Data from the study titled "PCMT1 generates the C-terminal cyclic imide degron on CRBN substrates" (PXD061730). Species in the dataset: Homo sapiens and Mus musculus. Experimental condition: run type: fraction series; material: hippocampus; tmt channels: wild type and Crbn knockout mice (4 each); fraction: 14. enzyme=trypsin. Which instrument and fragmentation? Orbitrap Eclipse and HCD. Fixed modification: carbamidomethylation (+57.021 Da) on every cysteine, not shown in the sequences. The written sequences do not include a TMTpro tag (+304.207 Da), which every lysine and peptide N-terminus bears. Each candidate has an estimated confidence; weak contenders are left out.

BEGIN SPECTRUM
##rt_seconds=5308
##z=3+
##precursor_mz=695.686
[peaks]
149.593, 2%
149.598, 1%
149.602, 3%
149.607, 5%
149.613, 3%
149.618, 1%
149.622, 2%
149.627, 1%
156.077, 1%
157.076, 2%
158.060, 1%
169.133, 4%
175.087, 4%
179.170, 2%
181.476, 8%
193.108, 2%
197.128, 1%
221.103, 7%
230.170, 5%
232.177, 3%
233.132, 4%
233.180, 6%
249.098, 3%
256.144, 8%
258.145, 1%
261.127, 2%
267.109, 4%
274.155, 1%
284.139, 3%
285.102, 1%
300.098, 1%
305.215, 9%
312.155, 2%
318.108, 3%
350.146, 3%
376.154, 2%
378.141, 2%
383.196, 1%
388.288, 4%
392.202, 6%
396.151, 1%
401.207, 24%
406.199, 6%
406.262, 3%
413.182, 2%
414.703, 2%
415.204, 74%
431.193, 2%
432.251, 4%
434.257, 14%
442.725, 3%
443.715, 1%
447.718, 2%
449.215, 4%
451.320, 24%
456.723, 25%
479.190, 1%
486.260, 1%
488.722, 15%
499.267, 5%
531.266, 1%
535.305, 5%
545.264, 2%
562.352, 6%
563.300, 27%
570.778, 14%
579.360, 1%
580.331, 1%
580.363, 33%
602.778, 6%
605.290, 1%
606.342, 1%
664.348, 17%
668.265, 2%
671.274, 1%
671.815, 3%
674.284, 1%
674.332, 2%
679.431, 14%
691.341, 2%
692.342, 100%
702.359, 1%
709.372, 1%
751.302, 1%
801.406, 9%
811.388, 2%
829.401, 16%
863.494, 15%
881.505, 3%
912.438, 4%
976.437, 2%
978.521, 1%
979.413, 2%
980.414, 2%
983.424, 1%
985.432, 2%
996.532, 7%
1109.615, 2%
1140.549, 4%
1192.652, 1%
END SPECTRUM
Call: EEEHM[Oxidation]IDW[Oxidation]VEK [probable, 90%]
Modified residues: oxidation on M5 and oxidation on W8 | Molecular formula: C79[13C]14H143N17[15N]4O30S | Matched intensity: 68% | Bond coverage: 10 of 10 | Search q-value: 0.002 | From protein: ATP synthase peripheral stalk subunit b, mitochondrial (Atp5pb, Q9CQQ7) | Residues: 211-221 | Protein's organism: Mus musculus
Marked peaks: 233.132: M[Oxidation]I-CO internal | 249.098: EH-H2O internal | 261.127: M[Oxidation]I internal | 267.109: EH internal | 285.102: HM[Oxidation] internal | 305.215: whole tag | 318.108: DW[Oxidation] internal | 376.154: M[Oxidation]ID internal | 378.141: EEH-H2O internal | 396.151: EEH internal | 406.199: b4-H2O++ | 406.262: a1+ | 415.204: b4++ | 431.193: IDW[Oxidation] internal | 432.251: y4-H2O++ | 434.257: b1+ | 451.320: y1+ | 488.722: b5++ | 535.305: a2+ | 545.264: b6++ | 562.352: y2-H2O+ | 563.300: b2+ | 580.363: y2+ | 602.778: b7++ | 664.348: a3+ | 674.332: b3-H2O+ | 679.431: y3+ | 692.342: b3+ | 801.406: a4+ | 811.388: b4-H2O+ | 829.401: b4+ | 863.494: y4-H2O+ | 881.505: y4+ | 912.438: b5-CH4SO+ | 976.437: b5+ | 978.521: y5-H2O+ | 996.532: y5+ | 1109.615: y6+ | 1140.549: b7-CH4SO+ | 1192.652: y7-CH4SO+